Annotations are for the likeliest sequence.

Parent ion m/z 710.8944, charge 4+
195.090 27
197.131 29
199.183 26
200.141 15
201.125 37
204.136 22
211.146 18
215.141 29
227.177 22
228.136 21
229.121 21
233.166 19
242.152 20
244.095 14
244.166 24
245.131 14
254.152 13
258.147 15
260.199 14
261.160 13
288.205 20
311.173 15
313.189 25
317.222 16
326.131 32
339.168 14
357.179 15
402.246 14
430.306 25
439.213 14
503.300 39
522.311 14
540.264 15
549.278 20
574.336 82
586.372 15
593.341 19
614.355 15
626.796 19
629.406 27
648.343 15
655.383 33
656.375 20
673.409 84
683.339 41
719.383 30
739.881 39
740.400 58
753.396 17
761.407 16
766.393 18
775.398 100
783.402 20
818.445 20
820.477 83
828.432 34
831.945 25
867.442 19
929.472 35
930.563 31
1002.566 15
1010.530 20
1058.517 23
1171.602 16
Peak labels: 288.205 y2 +LR; 503.300 y4 +SQ; 574.336 y5 +A; 673.409 y6 +V; 820.477 y7 +F; 195.090 b2 +GH; 326.131 b3 +M; 439.213 b4 +L; 540.264 b5 +T; 626.796 b11(2+); 683.339 b12(2+) +L; 739.881 b13(2+) +L; 775.398 b14(2+) +A; 831.945 b15(2+) +I; 656.375 y6-17; 766.393 b14-18(2+); 197.131 int. LT-18; 199.183 int. LL-28; 201.125 int. SL; 215.141 int. LT; 227.177 int. LL; 233.166 int. LF-28; 242.152 int. QL; 244.095 int. DQ; 258.147 int. VAS; 261.160 int. LF; 357.179 int. DQL
Matches:
* GHMLTPSERDQLLAIASSLFVASQLR (prob. 99%)
Intensity explained: 53%
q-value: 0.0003
Source protein: Propionyl-CoA carboxylase alpha chain, mitochondrial (Pcca, P14882)
Position in protein: 523-548
Organism: Rattus norvegicus
Precursor neutral mass: 2839.548 Da
Order not fixed by the main ion series: G1-H2, P6-Q11, A16-L19, S23-Q24, L25-R26

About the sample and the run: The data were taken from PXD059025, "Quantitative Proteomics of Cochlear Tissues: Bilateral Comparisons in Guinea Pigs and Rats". The study covers Rattus norvegicus and Cavia porcellus. Peptides were produced with trypsin as the protease. Data were collected with HCD fragmentation on Q Exactive.